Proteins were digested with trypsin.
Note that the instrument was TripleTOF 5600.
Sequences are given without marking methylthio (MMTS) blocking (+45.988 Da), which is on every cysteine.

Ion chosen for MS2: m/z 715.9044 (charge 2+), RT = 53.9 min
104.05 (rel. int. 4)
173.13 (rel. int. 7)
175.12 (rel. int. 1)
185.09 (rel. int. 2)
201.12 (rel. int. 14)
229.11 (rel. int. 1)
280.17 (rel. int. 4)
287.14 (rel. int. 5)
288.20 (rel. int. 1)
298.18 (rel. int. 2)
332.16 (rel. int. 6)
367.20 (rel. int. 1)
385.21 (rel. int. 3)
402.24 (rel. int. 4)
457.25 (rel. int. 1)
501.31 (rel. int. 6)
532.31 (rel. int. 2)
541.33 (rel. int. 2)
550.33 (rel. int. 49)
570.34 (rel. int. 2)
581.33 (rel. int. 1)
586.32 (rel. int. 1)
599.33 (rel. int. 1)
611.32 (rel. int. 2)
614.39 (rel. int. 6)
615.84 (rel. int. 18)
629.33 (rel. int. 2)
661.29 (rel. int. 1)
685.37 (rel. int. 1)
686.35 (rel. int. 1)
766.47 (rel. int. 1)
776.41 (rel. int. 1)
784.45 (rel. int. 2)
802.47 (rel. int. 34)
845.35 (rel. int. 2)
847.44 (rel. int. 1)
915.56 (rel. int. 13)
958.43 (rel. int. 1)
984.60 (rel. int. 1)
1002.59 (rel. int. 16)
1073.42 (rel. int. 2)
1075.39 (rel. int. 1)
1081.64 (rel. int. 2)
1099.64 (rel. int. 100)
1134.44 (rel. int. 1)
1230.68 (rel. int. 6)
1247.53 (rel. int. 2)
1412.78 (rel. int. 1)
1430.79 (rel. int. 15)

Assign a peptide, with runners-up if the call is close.
SLMPSLSTLVNLR - 0.99

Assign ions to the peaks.
y10+ = 1099.64, y10++ = 550.33, y7+ = 802.47, y11++ = 615.84, y9+ = 1002.59, precursor+ = 1430.79, b2+ = 201.12, y8+ = 915.56, a2+ = 173.13, y4+ = 501.31, b3+ = 332.16, y11+ = 1230.68, y5+ = 614.39, y3+ = 402.24, imm. M = 104.05, int. PSL-H2O = 280.17, int. PSLS = 385.21, int. PSL = 298.18, b6+ = 629.33, y10-H2O+ = 1081.64, b6-H2O+ = 611.32, y10-H2O++ = 541.33, int. PS = 185.09, y1+ = 175.12, int. PSLSTL = 599.33, y2+ = 288.20

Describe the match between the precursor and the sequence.
A theoretical m/z of 715.9054 puts the error at -1.4 ppm.

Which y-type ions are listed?
y1, y2, y3, y4, y5, y7, y8, y9, y10 and y11.

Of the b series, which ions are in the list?
b2, b3 and b6.